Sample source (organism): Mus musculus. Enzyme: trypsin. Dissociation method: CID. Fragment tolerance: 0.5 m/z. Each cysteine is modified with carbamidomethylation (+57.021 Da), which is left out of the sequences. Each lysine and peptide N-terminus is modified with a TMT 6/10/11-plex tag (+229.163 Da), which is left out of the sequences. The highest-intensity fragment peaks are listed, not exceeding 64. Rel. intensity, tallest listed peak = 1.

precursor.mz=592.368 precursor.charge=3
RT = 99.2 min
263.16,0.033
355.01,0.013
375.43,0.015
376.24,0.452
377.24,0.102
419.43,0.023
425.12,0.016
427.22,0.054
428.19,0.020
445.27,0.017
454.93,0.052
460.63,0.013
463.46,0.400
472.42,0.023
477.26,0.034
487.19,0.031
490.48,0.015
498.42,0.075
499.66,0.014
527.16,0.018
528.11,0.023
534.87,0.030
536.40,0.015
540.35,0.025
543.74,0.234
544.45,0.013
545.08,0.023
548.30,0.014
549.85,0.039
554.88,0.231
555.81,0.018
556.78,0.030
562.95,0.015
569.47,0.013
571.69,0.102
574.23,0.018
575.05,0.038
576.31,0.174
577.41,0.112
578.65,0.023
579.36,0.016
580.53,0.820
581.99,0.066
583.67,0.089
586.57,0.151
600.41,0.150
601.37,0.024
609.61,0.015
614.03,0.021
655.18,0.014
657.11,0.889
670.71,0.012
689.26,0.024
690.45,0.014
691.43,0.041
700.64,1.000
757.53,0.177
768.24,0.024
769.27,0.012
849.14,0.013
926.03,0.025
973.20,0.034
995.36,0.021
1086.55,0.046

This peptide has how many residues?
Number of residues: 12.

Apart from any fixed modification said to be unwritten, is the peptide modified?
Negative.

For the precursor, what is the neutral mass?
The calculation (m/z − 1.00728) × 3 returns 1774.082 Da.

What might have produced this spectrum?
LAQILSACILSK
Confidence: 99%
Also possible: none

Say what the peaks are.
mz,ion
376.24,y1
377.24,y1 isotope
454.93,b7-H2O++
463.46,y2
534.87,b8-H2O++
543.74,b8++
576.31,y3
586.57,prec-H2O+++
600.41,b9++
657.11,b10++
689.26,y4
691.43,b11-H2O++
700.64,b11++
1086.55,b8

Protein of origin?
Protein-serine O-palmitoleoyltransferase porcupine (Porcn, Q9JJJ7), residues 368 to 379.